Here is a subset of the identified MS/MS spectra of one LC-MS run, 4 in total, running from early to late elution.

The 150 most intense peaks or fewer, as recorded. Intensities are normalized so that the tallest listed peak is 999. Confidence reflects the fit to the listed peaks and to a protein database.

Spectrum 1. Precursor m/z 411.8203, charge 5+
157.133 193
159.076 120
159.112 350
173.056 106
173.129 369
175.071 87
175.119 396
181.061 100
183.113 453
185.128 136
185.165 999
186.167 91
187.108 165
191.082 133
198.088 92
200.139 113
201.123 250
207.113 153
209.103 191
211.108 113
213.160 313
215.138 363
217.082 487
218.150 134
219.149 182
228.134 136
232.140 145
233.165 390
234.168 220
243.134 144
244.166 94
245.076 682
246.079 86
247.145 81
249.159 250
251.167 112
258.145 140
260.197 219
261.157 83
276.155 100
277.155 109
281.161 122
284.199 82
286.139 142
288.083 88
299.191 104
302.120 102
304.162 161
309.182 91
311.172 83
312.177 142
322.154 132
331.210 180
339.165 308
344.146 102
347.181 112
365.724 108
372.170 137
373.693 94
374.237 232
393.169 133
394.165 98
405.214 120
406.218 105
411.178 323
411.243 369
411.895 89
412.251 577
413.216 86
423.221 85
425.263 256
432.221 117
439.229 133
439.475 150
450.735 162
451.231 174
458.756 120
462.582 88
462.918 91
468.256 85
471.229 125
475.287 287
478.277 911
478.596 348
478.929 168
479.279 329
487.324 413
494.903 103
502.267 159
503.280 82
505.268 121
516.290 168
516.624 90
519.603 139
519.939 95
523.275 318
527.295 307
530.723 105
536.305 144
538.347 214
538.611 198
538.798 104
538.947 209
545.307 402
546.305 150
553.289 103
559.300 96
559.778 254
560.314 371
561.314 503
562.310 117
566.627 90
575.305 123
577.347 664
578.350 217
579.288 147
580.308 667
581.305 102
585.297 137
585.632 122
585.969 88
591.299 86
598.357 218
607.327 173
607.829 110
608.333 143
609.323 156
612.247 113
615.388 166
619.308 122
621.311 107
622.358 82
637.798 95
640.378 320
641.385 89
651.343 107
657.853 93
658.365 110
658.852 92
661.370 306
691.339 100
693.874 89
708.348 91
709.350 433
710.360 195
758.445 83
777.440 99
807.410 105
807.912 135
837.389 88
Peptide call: VIAGTGGNATHEAVHLTAHAK
Confidence in the match: 90%
Fragment assignments:
| m/z | ion |
|---|---|
| 185.165 | a2 |
| 186.167 | a2+i |
| 200.139 | y2-H2O |
| 201.123 | y2-NH3 |
| 213.160 | b2 |
| 218.150 | y2 |
| 284.199 | b3 |
| 312.177 | y6-NH3^2 |
| 462.582 | y13^3 |
| 462.918 | y13^3+i |
| 519.603 | y15^3 |
| 519.939 | y15^3+i |
| 527.295 | y5 |
| 538.611 | y16^3 |
| 538.798 | y10^2 |
| 538.947 | y16^3+i |
| 591.299 | y18^3 |
| 607.327 | y11^2 |
| 607.829 | y11^2+i |
| 608.333 | y11^2+2i |
| 640.378 | y6 |
| 641.385 | y6+i |
| 657.853 | y12^2 |
| 777.440 | y7 |
| 807.410 | y16^2 |
| 807.912 | y16^2+i |

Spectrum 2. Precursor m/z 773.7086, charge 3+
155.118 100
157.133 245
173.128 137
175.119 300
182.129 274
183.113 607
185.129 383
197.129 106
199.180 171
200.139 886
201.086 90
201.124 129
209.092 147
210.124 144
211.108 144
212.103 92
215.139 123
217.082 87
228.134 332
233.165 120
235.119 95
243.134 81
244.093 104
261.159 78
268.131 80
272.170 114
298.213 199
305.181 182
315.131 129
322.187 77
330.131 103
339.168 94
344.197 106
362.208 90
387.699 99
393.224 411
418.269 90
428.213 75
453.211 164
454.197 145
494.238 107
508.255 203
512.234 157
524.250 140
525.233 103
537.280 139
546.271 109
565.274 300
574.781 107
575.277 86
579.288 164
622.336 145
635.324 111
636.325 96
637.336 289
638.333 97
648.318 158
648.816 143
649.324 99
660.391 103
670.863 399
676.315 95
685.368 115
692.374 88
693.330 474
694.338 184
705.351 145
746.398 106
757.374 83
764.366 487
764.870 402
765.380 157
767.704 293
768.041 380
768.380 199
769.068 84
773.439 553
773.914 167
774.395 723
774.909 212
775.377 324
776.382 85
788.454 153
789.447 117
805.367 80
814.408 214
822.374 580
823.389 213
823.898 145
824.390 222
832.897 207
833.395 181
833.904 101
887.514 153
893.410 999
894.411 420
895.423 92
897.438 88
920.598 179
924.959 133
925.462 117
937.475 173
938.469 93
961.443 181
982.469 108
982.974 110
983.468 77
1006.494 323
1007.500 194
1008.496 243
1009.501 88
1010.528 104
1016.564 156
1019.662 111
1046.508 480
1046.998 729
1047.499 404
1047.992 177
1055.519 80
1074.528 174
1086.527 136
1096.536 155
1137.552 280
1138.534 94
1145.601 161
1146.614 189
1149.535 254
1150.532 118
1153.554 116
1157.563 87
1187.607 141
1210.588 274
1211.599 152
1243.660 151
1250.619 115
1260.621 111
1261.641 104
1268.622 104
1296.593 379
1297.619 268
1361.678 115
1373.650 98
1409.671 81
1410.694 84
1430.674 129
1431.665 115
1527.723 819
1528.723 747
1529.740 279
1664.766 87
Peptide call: QVGADAIHPGYGFLAENADFAR
Confidence in the match: 99%
Fragment assignments:
| m/z | ion |
|---|---|
| 175.119 | y1 |
| 200.139 | a2 |
| 201.086 | internal AE |
| 210.124 | b2-H2O |
| 211.108 | b2-NH3 |
| 228.134 | b2 |
| 233.165 | internal FL-CO |
| 235.119 | internal HP |
| 244.093 | internal EN |
| 261.159 | internal FL |
| 268.131 | b3-NH3 |
| 315.131 | internal AEN |
| 322.187 | internal AIH |
| 339.168 | b4-NH3 |
| 387.699 | b8-H2O^2 |
| 393.224 | y3 |
| 428.213 | internal LAEN |
| 453.211 | b5-H2O |
| 454.197 | b5-NH3 |
| 508.255 | y4 |
| 524.250 | b6-H2O |
| 525.233 | b6-NH3 |
| 546.271 | b11-H2O^2 |
| 574.781 | b12-H2O^2 |
| 575.277 | b12-H2O^2+i |
| 579.288 | y5 |
| 637.336 | b7-H2O |
| 648.318 | b13-H2O^2 |
| 648.816 | b13-H2O^2+i |
| 693.330 | y6 |
| 694.338 | y6+i |
| 705.351 | b14-NH3^2 |
| 764.366 | y14^2 |
| 764.870 | y14^2+i |
| 767.704 | parent-H2O^3 |
| 768.041 | parent-H2O^3+i |
| 768.380 | parent-H2O^3+2i |
| 775.377 | b8-NH3 |
| 776.382 | b8-NH3+i |
| 822.374 | y7 |
| 824.390 | y15-NH3^2 |
| 832.897 | y15^2 |
| 833.395 | y15^2+i |
| 833.904 | y15^2+2i |
| 893.410 | y8 |
| 894.411 | y8+i |
| 897.438 | b18-H2O^2 |
| 924.959 | y17^2 |
| 925.462 | y17^2+i |
| 982.469 | y18^2 |
| 982.974 | y18^2+i |
| 983.468 | y18^2+2i |
| 1006.494 | y9 |
| 1007.500 | y9+i |
| 1008.496 | y9+2i |
| 1009.501 | y9+3i |
| 1046.508 | y20^2 |
| 1149.535 | b12-NH3 |
| 1150.532 | b12-NH3+i |
| 1153.554 | y10 |
| 1210.588 | y11 |
| 1211.599 | y11+i |
| 1296.593 | b13-NH3 |
| 1373.650 | y12 |
| 1409.671 | b14-NH3 |
| 1430.674 | y13 |
| 1431.665 | y13+i |
| 1527.723 | y14 |
| 1528.723 | y14+i |
| 1664.766 | y15 |
Probable co-eluting peptide: LATDEEVQELLGTK, 2+, precursor 773.40. Ions: b2 185.129, y3 305.181, y4 418.269, y6 660.391, y7 788.454, y9 1016.564, y10 1145.601, y12 1361.678

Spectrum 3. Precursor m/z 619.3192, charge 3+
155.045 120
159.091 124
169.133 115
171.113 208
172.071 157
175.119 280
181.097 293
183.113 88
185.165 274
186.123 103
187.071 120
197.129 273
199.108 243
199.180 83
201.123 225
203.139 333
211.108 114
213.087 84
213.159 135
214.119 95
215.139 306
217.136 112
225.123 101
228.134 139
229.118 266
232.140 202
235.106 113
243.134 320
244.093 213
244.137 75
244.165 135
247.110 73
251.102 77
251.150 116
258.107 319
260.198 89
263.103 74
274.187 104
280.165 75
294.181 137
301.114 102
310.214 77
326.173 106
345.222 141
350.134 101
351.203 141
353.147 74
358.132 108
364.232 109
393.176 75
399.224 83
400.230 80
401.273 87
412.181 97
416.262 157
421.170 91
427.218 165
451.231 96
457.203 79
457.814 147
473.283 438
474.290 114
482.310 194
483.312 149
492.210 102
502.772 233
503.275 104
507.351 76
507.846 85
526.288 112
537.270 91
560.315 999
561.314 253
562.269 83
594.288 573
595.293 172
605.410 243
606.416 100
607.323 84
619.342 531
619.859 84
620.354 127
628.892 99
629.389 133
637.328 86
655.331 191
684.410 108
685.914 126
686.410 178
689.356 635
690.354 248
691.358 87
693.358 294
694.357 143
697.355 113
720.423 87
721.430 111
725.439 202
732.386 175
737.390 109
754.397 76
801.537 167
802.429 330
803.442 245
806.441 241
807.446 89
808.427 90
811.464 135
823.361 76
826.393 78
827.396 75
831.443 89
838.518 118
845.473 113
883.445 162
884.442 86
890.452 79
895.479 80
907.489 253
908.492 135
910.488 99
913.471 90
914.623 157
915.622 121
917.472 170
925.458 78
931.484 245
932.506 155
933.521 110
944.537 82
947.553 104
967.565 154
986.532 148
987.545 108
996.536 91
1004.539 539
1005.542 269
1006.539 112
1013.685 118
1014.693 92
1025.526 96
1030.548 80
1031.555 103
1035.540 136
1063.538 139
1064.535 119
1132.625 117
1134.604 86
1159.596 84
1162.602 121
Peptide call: GNPTVEVEVELESGALGR
Confidence in the match: 99%
Fragment assignments:
| m/z | ion |
|---|---|
| 155.045 | b2-NH3 |
| 172.071 | b2 |
| 175.119 | y1 |
| 232.140 | y2 |
| 345.222 | y3 |
| 353.147 | b4-NH3 |
| 416.262 | y4 |
| 427.218 | internal PTVE |
| 451.231 | b5-H2O |
| 473.283 | y5 |
| 474.290 | y5+i |
| 526.288 | internal PTVEV |
| 560.315 | y6 |
| 561.314 | y6+i |
| 655.331 | internal PTVEVE |
| 689.356 | y7 |
| 690.354 | y7+i |
| 691.358 | y7+2i |
| 697.355 | b7 |
| 826.393 | b8 |
| 827.396 | b8+i |
| 913.471 | y9-H2O |
| 925.458 | b9 |
| 931.484 | y9 |
| 1030.548 | y10 |
| 1031.555 | y10+i |
| 1159.596 | y11 |

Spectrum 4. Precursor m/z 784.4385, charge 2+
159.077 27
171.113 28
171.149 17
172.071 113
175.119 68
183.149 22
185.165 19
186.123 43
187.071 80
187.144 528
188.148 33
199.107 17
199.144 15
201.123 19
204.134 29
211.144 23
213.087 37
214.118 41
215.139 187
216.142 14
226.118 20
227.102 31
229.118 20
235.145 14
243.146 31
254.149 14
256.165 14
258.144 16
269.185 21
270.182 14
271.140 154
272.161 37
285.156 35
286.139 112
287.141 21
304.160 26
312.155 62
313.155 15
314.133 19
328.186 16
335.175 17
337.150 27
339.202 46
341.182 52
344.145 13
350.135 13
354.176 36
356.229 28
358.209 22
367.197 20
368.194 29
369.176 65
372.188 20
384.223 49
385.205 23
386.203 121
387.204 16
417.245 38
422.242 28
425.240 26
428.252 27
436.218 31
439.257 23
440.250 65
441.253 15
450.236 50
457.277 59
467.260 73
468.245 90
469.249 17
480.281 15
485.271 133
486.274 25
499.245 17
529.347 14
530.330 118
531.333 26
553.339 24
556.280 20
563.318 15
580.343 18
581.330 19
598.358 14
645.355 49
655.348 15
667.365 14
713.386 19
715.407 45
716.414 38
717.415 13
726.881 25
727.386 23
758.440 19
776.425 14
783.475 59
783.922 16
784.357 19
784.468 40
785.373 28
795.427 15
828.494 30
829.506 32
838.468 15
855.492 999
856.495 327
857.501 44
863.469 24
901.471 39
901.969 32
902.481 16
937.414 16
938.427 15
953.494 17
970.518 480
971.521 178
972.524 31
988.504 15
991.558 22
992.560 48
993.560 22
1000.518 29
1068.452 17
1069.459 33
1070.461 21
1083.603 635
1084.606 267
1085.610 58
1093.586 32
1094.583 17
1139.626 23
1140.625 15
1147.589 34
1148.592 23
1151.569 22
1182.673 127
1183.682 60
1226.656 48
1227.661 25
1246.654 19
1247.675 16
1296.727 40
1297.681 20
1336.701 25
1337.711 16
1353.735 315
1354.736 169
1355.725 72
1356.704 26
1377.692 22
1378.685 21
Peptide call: TIGNVIDPLDIIER
Confidence in the match: 99%
Fragment assignments:
| m/z | ion |
|---|---|
| 171.113 | internal IG |
| 172.071 | internal GN |
| 175.119 | y1 |
| 183.149 | internal PL-CO |
| 186.123 | internal NV-CO |
| 187.144 | a2 |
| 188.148 | a2+i |
| 201.123 | internal ID-CO |
| 211.144 | internal PL |
| 213.087 | internal DP |
| 214.118 | internal NV |
| 215.139 | b2 |
| 216.142 | b2+i |
| 229.118 | internal ID |
| 254.149 | b3-H2O |
| 271.140 | internal GNV |
| 272.161 | b3 |
| 285.156 | internal IGN |
| 304.160 | y2 |
| 328.186 | internal VID |
| 358.209 | a4 |
| 368.194 | b4-H2O |
| 369.176 | b4-NH3 |
| 384.223 | internal IGNV |
| 386.203 | b4 |
| 387.204 | b4+i |
| 417.245 | y3 |
| 425.240 | internal VIDP |
| 428.252 | y7^2 |
| 439.257 | internal IDPL |
| 457.277 | a5 |
| 467.260 | b5-H2O |
| 468.245 | b5-NH3 |
| 469.249 | b5-NH3+i |
| 485.271 | b5 |
| 486.274 | b5+i |
| 530.330 | y4 |
| 531.333 | y4+i |
| 580.343 | b6-H2O |
| 581.330 | b6-NH3 |
| 598.358 | b6 |
| 645.355 | y5 |
| 713.386 | b7 |
| 758.440 | y6 |
| 838.468 | y7-NH3 |
| 855.492 | y7 |
| 856.495 | y7+i |
| 857.501 | y7+2i |
| 953.494 | y8-NH3 |
| 970.518 | y8 |
| 971.521 | y8+i |
| 972.524 | y8+2i |
| 1083.603 | y9 |
| 1084.606 | y9+i |
| 1085.610 | y9+2i |
| 1182.673 | y10 |
| 1183.682 | y10+i |
| 1336.701 | y12-NH3 |
| 1337.711 | y12-NH3+i |
| 1353.735 | y12 |
| 1354.736 | y12+i |
Probable co-eluting peptide: GEVVYPDVIMVFHSQVITMGK, 3+, precursor 783.74. Ions: b2 187.071, y2 204.134, b3 286.139, y3 335.175, b4 385.205, y8 863.469, y9 1000.518, y10 1147.589, y11 1246.654, y12 1377.692

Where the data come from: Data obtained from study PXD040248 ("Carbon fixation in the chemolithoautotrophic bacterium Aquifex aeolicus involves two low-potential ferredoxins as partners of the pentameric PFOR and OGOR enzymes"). The biological source of the sample is Aquifex aeolicus. Experimental condition: strain: VF5; material: cells; medium: SME mineral medium with thiosulfate under H2/CO2; time: late exponential phase; extract: total protein extract (5% SDS), S-Trap digestion. The digestion used trypsin. These are HCD spectra acquired on Q Exactive.